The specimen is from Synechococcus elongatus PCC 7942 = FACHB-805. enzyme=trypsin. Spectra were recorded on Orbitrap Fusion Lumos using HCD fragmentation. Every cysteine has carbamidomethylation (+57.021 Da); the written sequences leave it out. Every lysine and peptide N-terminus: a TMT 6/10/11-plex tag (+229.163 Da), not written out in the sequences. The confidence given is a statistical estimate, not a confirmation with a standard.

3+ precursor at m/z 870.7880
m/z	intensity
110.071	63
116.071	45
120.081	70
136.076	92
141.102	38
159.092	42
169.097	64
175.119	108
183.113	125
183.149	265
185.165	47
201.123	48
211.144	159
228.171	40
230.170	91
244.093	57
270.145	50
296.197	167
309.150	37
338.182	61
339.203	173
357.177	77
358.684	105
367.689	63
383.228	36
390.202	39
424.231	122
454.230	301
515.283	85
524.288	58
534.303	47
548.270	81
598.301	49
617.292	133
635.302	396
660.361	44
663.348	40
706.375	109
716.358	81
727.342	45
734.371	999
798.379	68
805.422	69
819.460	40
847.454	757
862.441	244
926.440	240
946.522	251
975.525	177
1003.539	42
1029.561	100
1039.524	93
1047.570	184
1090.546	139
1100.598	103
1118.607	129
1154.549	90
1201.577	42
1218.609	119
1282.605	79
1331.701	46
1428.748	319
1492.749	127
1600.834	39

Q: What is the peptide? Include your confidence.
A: CSASVLVTAPLQDLGAAELM(ox)YR
Certainty: 99%

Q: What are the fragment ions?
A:
imm(Y)	136.076
int AP-CO	141.102
int AP	169.097
y1	175.119
int VT-H2O	183.113
int PL-CO	183.149
int VT	201.123
int PL	211.144
intact tag	230.170
int QD	244.093
int TAP	270.145
y2	338.182
int PLQ	339.203
int LQD	357.177
int TAPL	383.228
b1	390.202
int PLQD	454.230
y4-CH4SO	534.303
b3	548.270
y4	598.301
b4-H2O	617.292
b4	635.302
y5-CH4SO	663.348
a5	706.375
b5-H2O	716.358
y5	727.342
b5	734.371
y6	798.379
y7-CH4SO	805.422
a6	819.460
b6	847.454
y8-CH4SO	862.441
y8	926.440
b7	946.522
y9-CH4SO	975.525
b8-H2O	1029.561
y9	1039.524
b8	1047.570
y10-CH4SO	1090.546
b9-H2O	1100.598
b9	1118.607
y10	1154.549
y11-CH4SO	1218.609
y11	1282.605
y12-CH4SO	1331.701
y13-CH4SO	1428.748
y13	1492.749
y15-CH4SO	1600.834

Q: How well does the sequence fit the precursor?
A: The theoretical m/z is 870.7871, which gives an error of +1.0 ppm.

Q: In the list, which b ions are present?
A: b1, b3, b4, b5, b6, b7, b8 and b9.